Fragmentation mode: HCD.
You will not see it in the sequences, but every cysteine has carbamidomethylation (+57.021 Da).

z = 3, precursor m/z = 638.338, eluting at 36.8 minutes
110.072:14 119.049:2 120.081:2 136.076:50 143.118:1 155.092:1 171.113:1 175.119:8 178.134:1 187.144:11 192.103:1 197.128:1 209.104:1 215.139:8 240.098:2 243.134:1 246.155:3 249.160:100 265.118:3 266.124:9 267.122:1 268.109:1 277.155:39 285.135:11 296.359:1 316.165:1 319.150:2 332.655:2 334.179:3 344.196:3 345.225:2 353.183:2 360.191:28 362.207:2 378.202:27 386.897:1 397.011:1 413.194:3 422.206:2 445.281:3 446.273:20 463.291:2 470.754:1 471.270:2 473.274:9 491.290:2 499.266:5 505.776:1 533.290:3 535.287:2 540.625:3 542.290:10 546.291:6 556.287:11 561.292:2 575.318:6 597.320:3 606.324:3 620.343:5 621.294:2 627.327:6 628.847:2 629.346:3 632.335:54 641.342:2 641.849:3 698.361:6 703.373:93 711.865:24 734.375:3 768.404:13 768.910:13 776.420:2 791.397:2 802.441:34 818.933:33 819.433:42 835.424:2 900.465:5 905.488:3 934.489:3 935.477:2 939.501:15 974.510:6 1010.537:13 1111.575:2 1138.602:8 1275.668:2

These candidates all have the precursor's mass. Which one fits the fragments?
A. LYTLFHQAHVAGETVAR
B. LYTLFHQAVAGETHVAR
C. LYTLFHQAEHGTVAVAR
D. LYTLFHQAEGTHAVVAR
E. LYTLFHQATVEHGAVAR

A, sequence LYTLFHQAHVAGETVAR.

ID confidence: 0.99
Assigned peaks: 249.16 = a2 | 703.37 = y7 | 632.34 = y6 | 136.08 = imm(Y) | 819.43 = y15(2+) 13C | 277.16 = b2 | 802.44 = y8 | 818.93 = y15(2+) | 360.19 = b3-H2O | 378.20 = b3 | 711.87 = y13(2+) | 446.27 = y4 | 939.50 = y9 | 110.07 = imm(H) | 768.91 = y14(2+) 13C | 1010.54 = y10 | 768.40 = y14(2+) | 187.14 = int(TL-CO) | 285.14 = int(FH) | 556.29 = b9(2+) | 473.27 = b4-H2O | 266.12 = int(HQ) | 175.12 = y1 | 1138.60 = y11 | 215.14 = int(TL) | 575.32 = y5 | 974.51 = b8 | 546.29 = y15(3+) | 499.27 = int(TLFH) | 620.34 = b5-H2O | 900.47 = y16(2+) | 344.20 = int(TLF-H2O) | 413.19 = int(FHQ) | 265.12 = int(YT) | 734.38 = b13(2+) | 641.85 = b11(2+) 13C | 246.16 = y2 | 1111.58 = b9 | 561.29 = y11-NH3(2+) | 1275.67 = y12 | 463.29 = a4 | 362.21 = int(TLF) | 641.34 = b11(2+) | 491.29 = b4 | 120.08 = imm(F) | 345.23 = y3 | 505.78 = y10(2+) | 171.11 = int(VA) | 209.10 = int(AH) | 143.12 = int(VA-CO) | 197.13 = int(TL-H2O)